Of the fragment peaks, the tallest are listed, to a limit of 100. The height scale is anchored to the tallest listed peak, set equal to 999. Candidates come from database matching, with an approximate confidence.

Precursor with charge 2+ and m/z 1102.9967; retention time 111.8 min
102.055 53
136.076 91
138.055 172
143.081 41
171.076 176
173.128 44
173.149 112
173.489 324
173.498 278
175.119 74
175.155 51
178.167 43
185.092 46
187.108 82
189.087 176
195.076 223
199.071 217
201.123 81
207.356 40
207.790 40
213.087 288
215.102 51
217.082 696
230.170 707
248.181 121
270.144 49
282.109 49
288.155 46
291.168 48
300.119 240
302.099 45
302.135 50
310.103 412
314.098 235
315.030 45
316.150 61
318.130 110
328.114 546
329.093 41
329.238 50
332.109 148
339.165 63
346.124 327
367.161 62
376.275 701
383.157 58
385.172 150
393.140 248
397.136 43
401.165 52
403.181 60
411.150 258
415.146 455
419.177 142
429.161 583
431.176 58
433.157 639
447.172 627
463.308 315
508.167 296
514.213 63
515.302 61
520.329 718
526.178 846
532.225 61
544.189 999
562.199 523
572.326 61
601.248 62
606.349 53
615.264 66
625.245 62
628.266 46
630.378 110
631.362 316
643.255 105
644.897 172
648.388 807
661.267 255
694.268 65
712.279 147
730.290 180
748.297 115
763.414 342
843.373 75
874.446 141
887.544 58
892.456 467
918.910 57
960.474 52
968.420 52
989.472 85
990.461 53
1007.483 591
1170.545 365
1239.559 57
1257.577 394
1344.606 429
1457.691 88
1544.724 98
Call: [+42.0106]-STDTDVSLSSYDEDQGSK[+229.1629]
Confidence in the match: very high
Chemical formula: C87[13C]4H142N21[15N]O41 | Calculated mass: 2203.9807 Da | Precursor mass error: -0.9 ppm | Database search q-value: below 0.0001 | Protein: HIG1 hypoxia inducible domain family member 1A (HIGD1A, A0A8D0W5D7) | Neutral mass: 2203.979 Da
Peak annotations: b5-H2O+ = 544.189 | y4+ = 648.388 | y3+ = 520.329 | cleaved tag = 230.170 | y1+ = 376.275 | internal TD = 217.082 | internal TDTD = 433.157 | b4+ = 447.172 | y7+ = 1007.483 | b4-H2O+ = 429.161 | b3-H2O+ = 328.114 | b5+ = 562.199 | y6+ = 892.456 | y10+ = 1344.606 | y9+ = 1257.577 | y8+ = 1170.545 | y5+ = 763.414 | b3+ = 346.124 | y4-NH3+ = 631.362 | y2+ = 463.308 | b2-H2O+ = 213.087 | b6+ = 661.267 | internal DTD-H2O = 314.098 | internal TD-H2O = 199.071 | b7-H2O+ = 730.290 | internal TD-CO = 189.087 | internal DTD = 332.109 | a4+ = 419.177 | y6-H2O+ = 874.446 | b7+ = 748.297 | a3+ = 318.130 | y4-H2O+ = 630.378 | b6-H2O+ = 643.255 | y12+ = 1544.724 | Y immonium = 136.076 | y11+ = 1457.691 | y7-H2O+ = 989.472 | internal VS = 187.108 | internal SL = 201.123 | b8-H2O+ = 843.373 | internal TDV = 316.150 | internal TDVS = 403.181 | internal DTDV = 431.176 | y9-H2O+ = 1239.559 | a1+ = 102.055 | y7-NH3+ = 990.461 | internal DV = 215.102 | internal DVS = 302.135 | internal SLS-H2O = 270.144 | internal SLS = 288.155 | internal SL-CO = 173.128

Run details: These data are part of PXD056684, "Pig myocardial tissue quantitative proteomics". Source organism: Sus scrofa domesticus. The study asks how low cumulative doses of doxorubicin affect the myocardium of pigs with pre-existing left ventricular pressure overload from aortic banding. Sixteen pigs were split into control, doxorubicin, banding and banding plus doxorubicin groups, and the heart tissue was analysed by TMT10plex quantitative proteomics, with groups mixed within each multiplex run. Sample conditions: strain: Large White; material: myocardial tissue. Peptides were generated by digestion with trypsin. Fragment spectra were generated by HCD and measured on Orbitrap Fusion.